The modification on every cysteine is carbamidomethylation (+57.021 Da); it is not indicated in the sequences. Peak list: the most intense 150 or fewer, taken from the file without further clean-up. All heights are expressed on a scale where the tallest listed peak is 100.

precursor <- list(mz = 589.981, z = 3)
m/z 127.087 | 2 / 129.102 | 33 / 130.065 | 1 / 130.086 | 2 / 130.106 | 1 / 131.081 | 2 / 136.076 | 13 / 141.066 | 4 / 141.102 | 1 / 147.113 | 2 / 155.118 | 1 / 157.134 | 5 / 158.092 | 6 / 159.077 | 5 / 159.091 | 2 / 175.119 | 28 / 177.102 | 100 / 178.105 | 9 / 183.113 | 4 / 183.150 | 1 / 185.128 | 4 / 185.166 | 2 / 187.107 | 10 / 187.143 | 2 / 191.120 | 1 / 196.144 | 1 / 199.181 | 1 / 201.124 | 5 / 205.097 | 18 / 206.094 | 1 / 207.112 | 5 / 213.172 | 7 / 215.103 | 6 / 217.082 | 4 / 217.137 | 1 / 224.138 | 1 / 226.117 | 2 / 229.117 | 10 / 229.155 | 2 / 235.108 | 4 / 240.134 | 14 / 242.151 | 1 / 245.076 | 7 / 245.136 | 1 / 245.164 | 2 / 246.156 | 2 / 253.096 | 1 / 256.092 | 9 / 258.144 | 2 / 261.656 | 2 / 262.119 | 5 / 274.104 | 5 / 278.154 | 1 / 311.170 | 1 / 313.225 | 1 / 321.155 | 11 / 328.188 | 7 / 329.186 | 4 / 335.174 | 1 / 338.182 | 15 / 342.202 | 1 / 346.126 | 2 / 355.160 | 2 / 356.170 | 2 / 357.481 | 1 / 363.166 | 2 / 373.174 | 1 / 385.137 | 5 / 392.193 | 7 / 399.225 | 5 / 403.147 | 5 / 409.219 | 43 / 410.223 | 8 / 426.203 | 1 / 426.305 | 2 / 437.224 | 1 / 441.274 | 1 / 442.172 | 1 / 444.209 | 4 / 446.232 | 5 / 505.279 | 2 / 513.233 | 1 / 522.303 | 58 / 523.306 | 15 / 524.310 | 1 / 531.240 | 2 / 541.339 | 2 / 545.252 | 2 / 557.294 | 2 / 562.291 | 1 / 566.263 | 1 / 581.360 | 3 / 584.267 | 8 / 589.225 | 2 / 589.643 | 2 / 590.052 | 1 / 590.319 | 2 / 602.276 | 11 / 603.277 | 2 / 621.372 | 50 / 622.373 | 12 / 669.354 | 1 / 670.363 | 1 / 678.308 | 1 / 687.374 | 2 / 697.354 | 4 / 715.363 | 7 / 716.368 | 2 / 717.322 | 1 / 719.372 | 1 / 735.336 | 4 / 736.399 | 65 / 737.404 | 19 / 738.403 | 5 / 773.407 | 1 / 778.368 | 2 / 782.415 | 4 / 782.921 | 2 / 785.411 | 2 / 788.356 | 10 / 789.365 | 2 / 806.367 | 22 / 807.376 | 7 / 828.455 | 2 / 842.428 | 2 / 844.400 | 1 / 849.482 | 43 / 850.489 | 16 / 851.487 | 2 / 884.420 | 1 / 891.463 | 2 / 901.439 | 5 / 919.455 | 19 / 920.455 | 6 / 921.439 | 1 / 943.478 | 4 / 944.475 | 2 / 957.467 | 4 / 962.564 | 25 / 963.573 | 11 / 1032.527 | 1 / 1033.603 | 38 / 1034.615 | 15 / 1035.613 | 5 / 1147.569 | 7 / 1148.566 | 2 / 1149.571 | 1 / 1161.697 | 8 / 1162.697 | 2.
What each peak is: 131.081 = internal-GT-CO | 136.076 = immonium Y | 141.066 = internal-GT-H2O | 157.134 = internal-AI-CO | 158.092 = y1-NH3 | 159.077 = internal-GT | 175.119 = y1 | 177.102 = a2 | 178.105 = a2 M+1 | 185.128 = internal-AI | 187.107 = internal-DV-CO | 201.124 = internal-ID-CO | 205.097 = b2 | 207.112 = internal-AY-CO | 215.103 = internal-DV | 217.082 = internal-TD | 229.117 = internal-ID | 235.108 = internal-AY | 240.134 = internal-EK-H2O | 245.076 = internal-DE | 256.092 = internal-GTD-H2O | 258.144 = internal-EK | 261.656 = y4^2 | 262.119 = b3 | 274.104 = internal-GTD | 313.225 = internal-KAI | 321.155 = y2-NH3 | 328.188 = internal-IDV | 335.174 = a4 | 338.182 = y2 | 342.202 = internal-IID | 346.126 = internal-TDE | 355.160 = internal-DEK-H2O | 363.166 = b4 | 373.174 = internal-DEK | 392.193 = y3-NH3 | 399.225 = internal-DVLA | 403.147 = internal-GTDE | 409.219 = y3 | 410.223 = y3 M+1 | 426.305 = internal-KAII | 441.274 = internal-IIDV | 444.209 = internal-DEKA | 505.279 = y4-NH3 | 522.303 = y4 | 523.306 = y4 M+1 | 524.310 = y4 M+2 | 621.372 = y5 | 622.373 = y5 M+1 | 717.322 = b7-H2O | 719.372 = y6-NH3 | 735.336 = b7 | 736.399 = y6 | 737.404 = y6 M+1 | 738.403 = y6 M+2 | 778.368 = a8 | 782.415 = y14^2 | 782.921 = y14^2 M+1 | 788.356 = b8-H2O | 789.365 = b8-H2O M+1 | 806.367 = b8 | 807.376 = b8 M+1 | 849.482 = y7 | 850.489 = y7 M+1 | 851.487 = y7 M+2 | 891.463 = a9 | 901.439 = b9-H2O | 919.455 = b9 | 920.455 = b9 M+1 | 962.564 = y8 | 963.573 = y8 M+1 | 1032.527 = b10 | 1033.603 = y9 | 1034.615 = y9 M+1 | 1035.613 = y9 M+2 | 1147.569 = b11 | 1148.566 = b11 M+1 | 1149.571 = b11 M+2 | 1161.697 = y10 | 1162.697 = y10 M+1
Peptide call: GFGTDEKAIIDVLAYR (confidence 0.99)
Chemical formula: C80H126N20O25
Cleavages seen: 13 of 15
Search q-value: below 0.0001
Protein's organism: Dreissena polymorpha
Observed mass: 1766.921 Da
Residues the ladder does not order: G1-F2, D5-E6

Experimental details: Species: Dreissena polymorpha. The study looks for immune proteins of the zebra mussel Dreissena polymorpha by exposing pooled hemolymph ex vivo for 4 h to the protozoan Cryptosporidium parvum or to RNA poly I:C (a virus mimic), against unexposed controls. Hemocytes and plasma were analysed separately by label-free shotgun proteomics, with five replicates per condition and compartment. Digestion of the proteins employed trypsin. Instrument: Q Exactive HF.